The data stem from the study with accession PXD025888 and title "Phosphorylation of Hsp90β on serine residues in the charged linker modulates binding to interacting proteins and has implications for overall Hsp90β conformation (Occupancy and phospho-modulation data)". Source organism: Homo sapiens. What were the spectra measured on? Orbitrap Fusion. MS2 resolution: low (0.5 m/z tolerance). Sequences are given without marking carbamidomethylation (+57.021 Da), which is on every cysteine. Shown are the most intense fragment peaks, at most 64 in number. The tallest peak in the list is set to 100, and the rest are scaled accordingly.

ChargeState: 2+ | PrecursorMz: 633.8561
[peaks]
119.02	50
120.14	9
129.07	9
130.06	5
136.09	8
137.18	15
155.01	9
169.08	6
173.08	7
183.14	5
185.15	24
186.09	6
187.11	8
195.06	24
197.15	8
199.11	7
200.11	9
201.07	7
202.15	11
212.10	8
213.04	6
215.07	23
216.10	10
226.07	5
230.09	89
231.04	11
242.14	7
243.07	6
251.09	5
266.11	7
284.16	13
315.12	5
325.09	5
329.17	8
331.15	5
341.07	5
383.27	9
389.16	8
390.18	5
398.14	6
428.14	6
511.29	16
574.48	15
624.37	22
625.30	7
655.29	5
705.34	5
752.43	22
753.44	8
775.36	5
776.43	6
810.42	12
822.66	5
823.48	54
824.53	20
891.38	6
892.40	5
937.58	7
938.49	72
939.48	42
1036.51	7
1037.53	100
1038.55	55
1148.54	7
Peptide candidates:
* TQVDAQLQVVR(+10) (confidence 99%)
Calculated monoisotopic mass: 1265.6967 Da; Error: +0.7 ppm; Protein: E3 ubiquitin-protein ligase BRE1A (RNF20, Q5VTR2); Residues: 793-803; Order not fixed by the main ion series: T1-Q2
Fragment assignments:
1037.53  y9
230.09  b2
938.49  y8
1038.55  y9 isotope
823.48  y7
939.48  y8 isotope
185.15  y1
624.37  y5
752.43  y6
824.53  y7 isotope
511.29  y4
574.48  y10-H2O^2
284.16  y2
202.15  a2
383.27  y3
329.17  b3
212.10  b2-H2O
753.44  y6 isotope
1148.54  y10-NH3
266.11  y2-H2O